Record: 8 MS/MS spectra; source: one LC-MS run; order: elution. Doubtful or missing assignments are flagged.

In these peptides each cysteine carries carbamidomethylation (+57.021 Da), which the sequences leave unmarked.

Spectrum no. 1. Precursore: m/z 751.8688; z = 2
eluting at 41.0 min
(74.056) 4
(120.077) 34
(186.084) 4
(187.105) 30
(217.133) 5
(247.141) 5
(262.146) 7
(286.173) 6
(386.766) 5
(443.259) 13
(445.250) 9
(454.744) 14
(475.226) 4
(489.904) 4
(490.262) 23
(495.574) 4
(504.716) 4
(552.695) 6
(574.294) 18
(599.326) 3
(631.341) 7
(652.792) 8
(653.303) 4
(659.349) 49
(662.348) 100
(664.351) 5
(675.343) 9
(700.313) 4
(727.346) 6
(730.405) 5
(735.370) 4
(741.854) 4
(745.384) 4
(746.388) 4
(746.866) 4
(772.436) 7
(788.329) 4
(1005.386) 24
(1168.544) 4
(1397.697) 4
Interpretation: VVHFDETTENGVR
Match confidence: good
Chemical formula: C64H99N19O23
Intensity explained: 11%
Order not shown by the fragments: H3-E6, N10-R13
Interpreted peaks: y(4) at 445.250 | y(5) at 574.294 | y(11)(2+) at 652.792 | y(6) at 675.343 | b(6) at 727.346

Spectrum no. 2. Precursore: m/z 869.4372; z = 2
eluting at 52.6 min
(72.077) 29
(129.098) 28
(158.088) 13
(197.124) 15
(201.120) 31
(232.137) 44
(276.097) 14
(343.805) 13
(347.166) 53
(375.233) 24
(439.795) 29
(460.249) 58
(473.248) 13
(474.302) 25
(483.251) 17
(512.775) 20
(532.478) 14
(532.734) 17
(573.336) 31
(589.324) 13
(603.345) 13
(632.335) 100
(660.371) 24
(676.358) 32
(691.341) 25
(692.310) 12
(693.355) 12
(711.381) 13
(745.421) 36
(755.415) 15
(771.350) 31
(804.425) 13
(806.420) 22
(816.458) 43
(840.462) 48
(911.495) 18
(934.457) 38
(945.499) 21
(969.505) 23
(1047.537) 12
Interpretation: DKGYVQLEESDVLSR
Match confidence: good
Chemical formula: C74H120N20O28
Intensity explained: 17%
Order not shown by the fragments: D1-Q6, L13-R15
Interpreted peaks: y(3) at 375.233 | y(4) at 474.302 | y(5) at 589.324 | y(6) at 676.358 | b(6) at 691.341 | b(7) at 804.425 | y(8) at 934.457 | y(9) at 1047.537

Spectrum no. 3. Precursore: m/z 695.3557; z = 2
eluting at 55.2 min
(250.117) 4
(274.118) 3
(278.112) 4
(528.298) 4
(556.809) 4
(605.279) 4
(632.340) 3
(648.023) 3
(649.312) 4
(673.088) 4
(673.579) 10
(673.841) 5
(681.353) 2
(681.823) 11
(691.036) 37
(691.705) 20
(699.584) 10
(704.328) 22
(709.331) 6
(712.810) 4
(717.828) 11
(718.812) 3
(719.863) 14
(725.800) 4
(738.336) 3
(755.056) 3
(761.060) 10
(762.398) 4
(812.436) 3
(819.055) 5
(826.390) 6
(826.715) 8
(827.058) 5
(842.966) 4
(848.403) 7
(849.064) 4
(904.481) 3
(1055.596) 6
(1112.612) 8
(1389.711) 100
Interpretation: NYGPGAVVSAAIDR
Match confidence: tentative
Interpreted peaks: a(2) at 250.117 | b(2) at 278.112 | y(11)(2+) at 528.298 | y(12)(2+) at 556.809 | y(6) at 632.340 | y(11) at 1055.596 | y(12) at 1112.612 | p at 1389.711

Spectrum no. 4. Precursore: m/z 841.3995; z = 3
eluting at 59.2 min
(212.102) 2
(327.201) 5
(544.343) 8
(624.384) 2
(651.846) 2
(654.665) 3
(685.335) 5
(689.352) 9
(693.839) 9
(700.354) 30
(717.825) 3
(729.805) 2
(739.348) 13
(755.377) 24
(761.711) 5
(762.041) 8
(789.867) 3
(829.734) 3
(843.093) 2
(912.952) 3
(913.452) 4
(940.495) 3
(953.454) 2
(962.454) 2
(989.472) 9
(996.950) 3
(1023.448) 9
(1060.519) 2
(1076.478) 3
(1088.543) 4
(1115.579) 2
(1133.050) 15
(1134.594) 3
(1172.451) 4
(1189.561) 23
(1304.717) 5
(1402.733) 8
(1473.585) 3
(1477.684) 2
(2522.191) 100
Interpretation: EQPGAAHIQLPEDIGSMETDEVR
Match confidence: tentative
Interpreted peaks: b(13)-NH3(2+) at 685.335 | b(13)(2+) at 693.839 | y(9) at 1023.448 | y(21)(2+) at 1133.050 | p at 2522.191

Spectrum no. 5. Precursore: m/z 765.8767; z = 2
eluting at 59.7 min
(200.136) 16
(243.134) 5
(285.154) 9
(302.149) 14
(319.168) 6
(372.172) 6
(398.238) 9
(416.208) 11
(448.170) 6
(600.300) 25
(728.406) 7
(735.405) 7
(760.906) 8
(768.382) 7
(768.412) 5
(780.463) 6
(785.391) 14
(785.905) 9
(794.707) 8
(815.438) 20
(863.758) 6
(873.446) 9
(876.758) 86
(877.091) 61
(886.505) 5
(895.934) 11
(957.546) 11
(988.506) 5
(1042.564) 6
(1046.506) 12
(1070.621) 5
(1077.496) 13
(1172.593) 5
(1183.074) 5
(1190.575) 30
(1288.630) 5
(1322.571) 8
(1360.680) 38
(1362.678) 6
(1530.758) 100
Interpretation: IEEIDEEIDNLAK
Match confidence: good
Chemical formula: C65H107N15O27
Intensity explained: 23%
Order not shown by the fragments: I1-E2, D5-K13
Interpreted peaks: b(2) at 243.134 | b(3) at 372.172 | y(7)-NH3 at 785.391 | y(9) at 1046.506 | y(11) at 1288.630 | p at 1530.758

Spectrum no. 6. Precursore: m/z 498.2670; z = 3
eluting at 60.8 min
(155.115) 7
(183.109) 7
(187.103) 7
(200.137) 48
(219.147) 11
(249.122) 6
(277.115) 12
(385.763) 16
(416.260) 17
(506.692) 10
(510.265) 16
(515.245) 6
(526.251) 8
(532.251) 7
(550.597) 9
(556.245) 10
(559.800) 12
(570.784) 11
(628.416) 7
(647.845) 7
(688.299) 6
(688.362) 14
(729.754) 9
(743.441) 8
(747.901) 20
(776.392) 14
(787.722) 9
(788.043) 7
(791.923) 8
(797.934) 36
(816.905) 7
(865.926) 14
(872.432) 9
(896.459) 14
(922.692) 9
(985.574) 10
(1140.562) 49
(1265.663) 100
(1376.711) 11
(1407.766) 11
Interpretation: NIFVFVDETRPR
Match confidence: good
Chemical formula: C68H105N19O19
Intensity explained: 29%
Order not shown by the fragments: N1-I2, F5-R12
Interpreted peaks: a(2) at 200.137 | y(8)(2+) at 510.265 | y(9)(2+) at 559.800 | y(10) at 1265.663

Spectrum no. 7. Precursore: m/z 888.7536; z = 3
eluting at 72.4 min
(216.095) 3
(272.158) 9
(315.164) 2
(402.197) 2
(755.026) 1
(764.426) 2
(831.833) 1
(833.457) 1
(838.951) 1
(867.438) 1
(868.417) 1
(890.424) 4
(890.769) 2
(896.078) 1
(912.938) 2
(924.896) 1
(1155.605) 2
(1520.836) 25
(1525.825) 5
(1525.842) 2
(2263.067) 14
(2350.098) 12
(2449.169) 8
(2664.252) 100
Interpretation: SQVSPMELENSVLSIDQEMEKDR
Match confidence: tentative
Interpreted peaks: b(2) at 216.095 | b(3) at 315.164 | b(4) at 402.197 | y(19) at 2263.067 | y(20) at 2350.098 | y(21) at 2449.169 | p at 2664.252

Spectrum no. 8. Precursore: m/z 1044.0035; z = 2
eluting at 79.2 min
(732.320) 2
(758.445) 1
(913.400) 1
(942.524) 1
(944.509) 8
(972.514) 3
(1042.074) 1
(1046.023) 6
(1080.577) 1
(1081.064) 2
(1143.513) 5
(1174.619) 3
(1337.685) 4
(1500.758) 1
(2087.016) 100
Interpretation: NIEETYYMVGEALNLAEK
Match confidence: good
Chemical formula: C92H143N21O32S
Intensity explained: 90%
Order not shown by the fragments: N1-T5, M8-V9, G10-E11, A12-K18
Interpreted peaks: b(6)-H2O at 732.320 | y(7) at 758.445 | b(7) at 913.400 | y(9) at 944.509 | b(9) at 1143.513 | y(11) at 1174.619 | y(12) at 1337.685 | y(13) at 1500.758 | p at 2087.016

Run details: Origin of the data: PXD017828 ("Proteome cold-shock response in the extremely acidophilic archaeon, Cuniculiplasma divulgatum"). Origin (species): Cuniculiplasma divulgatum. Sample conditions: strain: S5 (JCM 30642T); material: cells; medium: modified DSMZ medium 88. Protease used: trypsin.